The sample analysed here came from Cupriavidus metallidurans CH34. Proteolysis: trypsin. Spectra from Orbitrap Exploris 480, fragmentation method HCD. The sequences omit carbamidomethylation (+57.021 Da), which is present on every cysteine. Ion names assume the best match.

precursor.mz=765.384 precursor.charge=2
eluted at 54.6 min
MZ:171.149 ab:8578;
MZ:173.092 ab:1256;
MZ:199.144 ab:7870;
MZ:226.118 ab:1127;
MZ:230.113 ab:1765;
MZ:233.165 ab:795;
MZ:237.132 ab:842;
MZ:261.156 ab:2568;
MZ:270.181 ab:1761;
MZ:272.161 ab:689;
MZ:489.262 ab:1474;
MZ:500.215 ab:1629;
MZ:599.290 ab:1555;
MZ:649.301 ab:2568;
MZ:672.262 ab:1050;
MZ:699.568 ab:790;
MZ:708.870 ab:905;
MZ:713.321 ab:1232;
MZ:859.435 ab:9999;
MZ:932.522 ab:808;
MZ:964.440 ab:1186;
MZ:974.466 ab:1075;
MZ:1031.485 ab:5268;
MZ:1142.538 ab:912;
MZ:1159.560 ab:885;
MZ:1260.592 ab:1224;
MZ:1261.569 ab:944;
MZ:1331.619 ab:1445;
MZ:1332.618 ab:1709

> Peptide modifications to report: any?
The answer is no.

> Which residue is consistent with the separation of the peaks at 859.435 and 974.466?
It works out to 115.031, which fits aspartate (D) (residue mass 115.027).

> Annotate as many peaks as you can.
261.156 → y2 +NK
489.262 → y4 +EV
649.301 → y5 +C
859.435 → y7 +PL
974.466 → y8 +D
1031.485 → y9 +G
1159.560 → y10 +Q
1260.592 → y11 +T
1331.619 → y12 +A
199.144 → b2 +VV
270.181 → b3 +A
171.149 → a2
173.092 → internal AT
230.113 → internal TQ
272.161 → internal VAT
500.215 → internal PLCE
599.290 → internal PLCEV
1332.618 → y12+i

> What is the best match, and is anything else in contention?
VVATQGDPLCEVNK (prob. 99%)